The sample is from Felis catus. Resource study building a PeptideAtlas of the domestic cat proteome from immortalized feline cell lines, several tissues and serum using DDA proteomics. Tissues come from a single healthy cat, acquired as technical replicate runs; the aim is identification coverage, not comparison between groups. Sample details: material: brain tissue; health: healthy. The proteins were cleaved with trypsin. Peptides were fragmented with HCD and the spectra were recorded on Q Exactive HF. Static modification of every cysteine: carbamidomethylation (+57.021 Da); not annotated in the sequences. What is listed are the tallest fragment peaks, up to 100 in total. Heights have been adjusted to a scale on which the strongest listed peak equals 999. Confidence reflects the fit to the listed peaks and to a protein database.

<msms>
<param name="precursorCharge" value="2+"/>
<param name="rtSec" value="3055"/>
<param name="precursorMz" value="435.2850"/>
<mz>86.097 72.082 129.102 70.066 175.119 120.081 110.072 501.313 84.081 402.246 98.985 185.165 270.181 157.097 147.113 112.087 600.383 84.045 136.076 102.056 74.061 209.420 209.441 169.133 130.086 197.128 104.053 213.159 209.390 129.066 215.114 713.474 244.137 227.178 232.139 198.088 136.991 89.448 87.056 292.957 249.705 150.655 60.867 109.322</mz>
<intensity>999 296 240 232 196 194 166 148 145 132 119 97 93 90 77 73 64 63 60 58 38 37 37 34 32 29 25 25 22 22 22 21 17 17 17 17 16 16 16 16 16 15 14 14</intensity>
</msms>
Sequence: GVLVVGIGR, 99%
Elemental formula: C39H72N12O10
Mass error: +6.9 ppm
Bond coverage: 6 of 8
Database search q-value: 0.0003
Source protein: tRNA pseudouridine(55) synthase (TRUB1, A0ABI7WSK9)
Residues whose order the peaks leave open: G1-V2, G6-I7
Annotated peaks: 175.119 (y1), 232.139 (y2), 402.246 (y4), 501.313 (y5), 600.383 (y6), 713.474 (y7), 157.097 (b2), 270.181 (b3), 215.114 (y2-NH3), 129.102 (a2), 185.165 (int VL-CO), 213.159 (int VL), 72.082 (immonium V), 86.097 (immonium L/I), 112.087 (immonium R-NH3)